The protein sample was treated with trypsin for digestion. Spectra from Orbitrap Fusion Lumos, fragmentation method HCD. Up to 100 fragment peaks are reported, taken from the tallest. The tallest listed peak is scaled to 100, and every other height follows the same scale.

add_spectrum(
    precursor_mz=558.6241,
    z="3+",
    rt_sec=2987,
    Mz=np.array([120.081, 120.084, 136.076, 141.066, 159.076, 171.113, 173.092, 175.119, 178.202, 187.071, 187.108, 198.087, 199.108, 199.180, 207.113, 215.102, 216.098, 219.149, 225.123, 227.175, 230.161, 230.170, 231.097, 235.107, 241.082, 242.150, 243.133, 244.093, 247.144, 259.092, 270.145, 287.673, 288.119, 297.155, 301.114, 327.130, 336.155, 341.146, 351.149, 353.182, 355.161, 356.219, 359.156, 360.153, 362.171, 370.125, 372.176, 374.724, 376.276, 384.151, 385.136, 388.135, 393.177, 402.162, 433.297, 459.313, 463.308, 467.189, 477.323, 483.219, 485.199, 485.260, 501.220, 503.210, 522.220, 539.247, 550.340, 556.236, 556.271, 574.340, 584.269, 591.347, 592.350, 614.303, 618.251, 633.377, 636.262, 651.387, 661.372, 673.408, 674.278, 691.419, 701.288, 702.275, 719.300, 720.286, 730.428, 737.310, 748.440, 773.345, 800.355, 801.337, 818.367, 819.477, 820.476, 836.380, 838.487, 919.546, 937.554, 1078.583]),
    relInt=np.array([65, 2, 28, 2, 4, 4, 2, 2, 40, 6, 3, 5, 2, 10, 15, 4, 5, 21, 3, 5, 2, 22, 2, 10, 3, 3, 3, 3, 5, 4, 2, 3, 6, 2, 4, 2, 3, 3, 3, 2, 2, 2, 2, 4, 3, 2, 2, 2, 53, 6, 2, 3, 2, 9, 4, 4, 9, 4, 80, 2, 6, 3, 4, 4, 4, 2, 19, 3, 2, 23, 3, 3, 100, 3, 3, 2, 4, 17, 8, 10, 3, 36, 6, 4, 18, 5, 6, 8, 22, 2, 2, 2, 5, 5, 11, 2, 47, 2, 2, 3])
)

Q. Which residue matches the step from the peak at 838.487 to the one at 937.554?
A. The difference is 99.067, which corresponds to valine (V), residue mass 99.068.

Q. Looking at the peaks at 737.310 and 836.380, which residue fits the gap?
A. Delta = 99.070; match: valine (V) (residue mass 99.068).

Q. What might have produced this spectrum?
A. YATGENTVFVDTK[TMT6plex] (confident, 99%)

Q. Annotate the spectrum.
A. {"Imm-F": 120.081, "Imm-Y": 136.076, "int. TG-H2O": 141.066, "int. TG": 159.076, "int. AT": 173.092, "int. GE": 187.071, "int. VD-CO": 187.108, "int. NT-H2O": 198.087, "a2": 207.113, "int. VD": 215.102, "int. NT": 216.098, "int. VF-CO": 219.149, "y2-H2O^2+": 230.161, "tag ion": 230.170, "b2": 235.107, "int. EN": 244.093, "int. VF": 247.144, "y3-H2O^2+": 287.673, "int. TGE": 288.119, "int. GEN": 301.114, "b3": 336.155, "int. ATGE": 359.156, "int. FVD": 362.171, "y1": 376.276, "b4": 393.177, "int. TGEN": 402.162, "y2-H2O": 459.313, "y2": 477.323, "b5": 522.220, "y3-H2O": 574.340, "y3": 592.350, "b6-H2O": 618.251, "b6": 636.262, "y4-H2O": 673.408, "y4": 691.419, "b7-H2O": 719.300, "b7-NH3": 720.286, "b7": 737.310, "b8-H2O": 818.367, "y5-H2O": 820.476, "b8": 836.380, "y5": 838.487, "y6-H2O": 919.546, "y6": 937.554}

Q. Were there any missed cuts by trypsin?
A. Zero missed sites.

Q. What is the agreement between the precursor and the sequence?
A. With a calculated m/z of 558.6243, the error comes to -0.4 ppm.